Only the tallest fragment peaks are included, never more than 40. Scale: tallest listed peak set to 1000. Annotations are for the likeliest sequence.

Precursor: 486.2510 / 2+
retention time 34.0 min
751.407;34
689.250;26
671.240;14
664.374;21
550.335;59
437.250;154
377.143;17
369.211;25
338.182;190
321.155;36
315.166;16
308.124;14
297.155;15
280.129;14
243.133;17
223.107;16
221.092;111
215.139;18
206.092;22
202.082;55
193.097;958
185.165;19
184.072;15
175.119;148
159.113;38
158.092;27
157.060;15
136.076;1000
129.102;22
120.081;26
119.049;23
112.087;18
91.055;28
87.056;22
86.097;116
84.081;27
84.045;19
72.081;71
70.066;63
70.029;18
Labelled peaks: 175.119 is y1 +R, 338.182 is y2 +Y, 437.250 is y3 +V, 550.335 is y4 +L, 664.374 is y5 +N, 751.407 is y6 +S, 221.092 is b2 +GY, 308.124 is b3 +S, 158.092 is y1-NH3, 321.155 is y2-NH3, 193.097 is a2, 280.129 is a3, 184.072 is int. SN-H2O, 202.082 is int. SN, 297.155 is int. SNL-H2O, 315.166 is int. SNL, 72.081 is immonium V, 86.097 is immonium L/I, 87.056 is immonium N, 112.087 is immonium R-NH3, 136.076 is immonium Y
Candidate: GYSNLVYR (99%)
Error: +0.2 ppm | Cleavages seen: 6 of 7 | From protein: GDP-L-fucose synthase (fcl, A0A0B6AIT9) | Residues: 28-35 | Organism: Priestia megaterium

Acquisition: In terms of species, the sample is from Priestia megaterium NBRC 15308 = ATCC 14581. Recorded for this sample: strain: NBRC 15308 (ATCC 14581). Enzyme used for proteolysis: trypsin. Measurements were performed with Q Exactive as the instrument.